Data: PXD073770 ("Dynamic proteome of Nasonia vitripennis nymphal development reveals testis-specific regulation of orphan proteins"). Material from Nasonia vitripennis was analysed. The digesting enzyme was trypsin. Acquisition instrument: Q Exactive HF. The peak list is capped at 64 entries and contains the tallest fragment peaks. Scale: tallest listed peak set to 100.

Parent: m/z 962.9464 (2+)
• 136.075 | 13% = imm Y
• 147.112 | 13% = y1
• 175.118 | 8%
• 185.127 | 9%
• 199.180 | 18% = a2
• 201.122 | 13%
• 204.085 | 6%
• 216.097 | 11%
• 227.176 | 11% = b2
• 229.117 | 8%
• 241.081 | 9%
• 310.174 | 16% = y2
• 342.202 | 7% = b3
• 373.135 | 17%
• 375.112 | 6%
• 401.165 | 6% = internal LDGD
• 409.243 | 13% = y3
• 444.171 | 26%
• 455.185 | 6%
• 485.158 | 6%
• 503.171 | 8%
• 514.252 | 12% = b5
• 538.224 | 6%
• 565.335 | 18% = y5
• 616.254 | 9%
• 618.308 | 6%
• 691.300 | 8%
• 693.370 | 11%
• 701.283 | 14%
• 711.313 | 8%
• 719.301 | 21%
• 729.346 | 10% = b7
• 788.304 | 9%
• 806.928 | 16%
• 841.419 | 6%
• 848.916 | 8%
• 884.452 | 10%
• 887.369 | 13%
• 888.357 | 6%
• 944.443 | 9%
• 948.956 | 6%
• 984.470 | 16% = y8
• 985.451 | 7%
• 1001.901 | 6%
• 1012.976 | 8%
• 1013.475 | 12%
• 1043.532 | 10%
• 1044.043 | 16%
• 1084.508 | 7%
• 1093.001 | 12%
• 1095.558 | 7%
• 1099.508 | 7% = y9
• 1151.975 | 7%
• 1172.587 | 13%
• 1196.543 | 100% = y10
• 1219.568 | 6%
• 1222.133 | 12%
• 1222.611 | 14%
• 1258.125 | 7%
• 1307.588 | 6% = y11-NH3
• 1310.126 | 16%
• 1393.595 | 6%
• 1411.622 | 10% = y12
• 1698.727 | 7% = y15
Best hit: LLDGDSQPDC(+57.02)C(+57.02)VGVVYK 99%
PTMs: carbamidomethylation on C10 and carbamidomethylation on C11; Molecular formula: C81H129N21O29S2; Theoretical neutral mass: 1923.8706 Da; Precursor error: +3.9 ppm; Cleavages seen: 10 of 16; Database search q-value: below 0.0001; Neutral mass: 1923.878 Da; Order not shown by the fragments: G4-D5, S6-Q7, C10-V12, G13-V14